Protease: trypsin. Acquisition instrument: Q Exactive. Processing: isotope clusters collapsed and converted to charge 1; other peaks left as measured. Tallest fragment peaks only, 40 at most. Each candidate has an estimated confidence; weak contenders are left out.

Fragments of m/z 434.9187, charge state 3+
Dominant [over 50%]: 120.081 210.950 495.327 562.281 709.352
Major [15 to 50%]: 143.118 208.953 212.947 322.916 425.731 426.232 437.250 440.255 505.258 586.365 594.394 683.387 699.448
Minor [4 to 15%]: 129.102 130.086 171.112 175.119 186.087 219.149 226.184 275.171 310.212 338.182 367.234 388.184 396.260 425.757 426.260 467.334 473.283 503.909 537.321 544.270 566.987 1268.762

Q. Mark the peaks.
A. 120.081 = imm F, 129.102 = y(1)-H2O, 130.086 = y(1)-NH3, 275.171 = y(3), 310.212 = int PLV, 367.234 = int GPLV, 396.260 = b(4), 467.334 = a(5), 495.327 = b(5), 505.258 = y(5), 544.270 = y(6)-H2O, 562.281 = y(6), 594.394 = b(6), 709.352 = y(7)

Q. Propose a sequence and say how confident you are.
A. KGPLVVFGTEGAK
How sure: 99%
Runners-up: none in contention

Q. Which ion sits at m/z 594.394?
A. Peak at m/z 594.394, assigned b(6): the first 6 residues (KGPLVV), charge 1+.

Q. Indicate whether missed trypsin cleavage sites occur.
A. Yes, 1: after K1.